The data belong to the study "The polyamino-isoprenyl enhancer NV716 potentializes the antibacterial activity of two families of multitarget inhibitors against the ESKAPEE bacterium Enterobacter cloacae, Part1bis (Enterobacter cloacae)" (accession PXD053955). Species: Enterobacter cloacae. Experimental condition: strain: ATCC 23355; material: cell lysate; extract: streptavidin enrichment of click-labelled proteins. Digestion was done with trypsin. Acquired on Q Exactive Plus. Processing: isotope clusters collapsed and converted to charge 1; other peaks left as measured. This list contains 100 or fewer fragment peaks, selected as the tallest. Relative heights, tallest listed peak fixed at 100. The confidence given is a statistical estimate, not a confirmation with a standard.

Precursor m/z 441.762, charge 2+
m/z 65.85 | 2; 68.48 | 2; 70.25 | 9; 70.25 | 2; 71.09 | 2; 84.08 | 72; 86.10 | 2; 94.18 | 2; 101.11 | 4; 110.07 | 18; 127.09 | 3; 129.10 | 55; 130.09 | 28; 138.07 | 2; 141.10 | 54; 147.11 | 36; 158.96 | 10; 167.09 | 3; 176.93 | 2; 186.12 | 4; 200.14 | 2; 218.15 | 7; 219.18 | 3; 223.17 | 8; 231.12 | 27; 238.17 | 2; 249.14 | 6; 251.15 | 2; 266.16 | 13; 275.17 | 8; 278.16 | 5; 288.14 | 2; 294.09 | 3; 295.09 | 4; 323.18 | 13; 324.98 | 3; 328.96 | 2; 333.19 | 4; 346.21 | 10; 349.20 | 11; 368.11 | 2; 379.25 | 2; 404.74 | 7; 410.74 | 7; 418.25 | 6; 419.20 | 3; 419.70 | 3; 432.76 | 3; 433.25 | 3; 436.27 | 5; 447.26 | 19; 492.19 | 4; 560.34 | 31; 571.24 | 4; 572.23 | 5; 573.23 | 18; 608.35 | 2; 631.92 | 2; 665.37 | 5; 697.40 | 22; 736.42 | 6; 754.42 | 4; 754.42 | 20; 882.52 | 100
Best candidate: K(+57.02)HITAGAK
ID confidence: 50%
Other possibilities: (+57.02)-KHITAGAK (prob. 40%)
The doubt is over which residue is modified.
Neutral mass: 881.509 Da
Fragment matches under the best match: y1 +K at 147.11, y2 +A at 218.15, y3 +G at 275.17, y4 +A at 346.21, y5 +T at 447.26, y6 +I at 560.34, y7 +H at 697.40, y7++ at 349.20, b2 +K(+57.02)H at 323.18, b3 +I at 436.27, b5 +TA at 608.35, b6 +G at 665.37, b6++ at 333.19, b7 +A at 736.42, y1-H2O at 129.10, y1-NH3 at 130.09, y2-H2O at 200.14, b3-H2O at 418.25, parent-H2O++ at 432.76, parent-NH3++ at 433.25, parent at 882.52, immonium K-NH3 at 84.08, immonium L/I at 86.10, immonium K at 101.11, immonium H at 110.07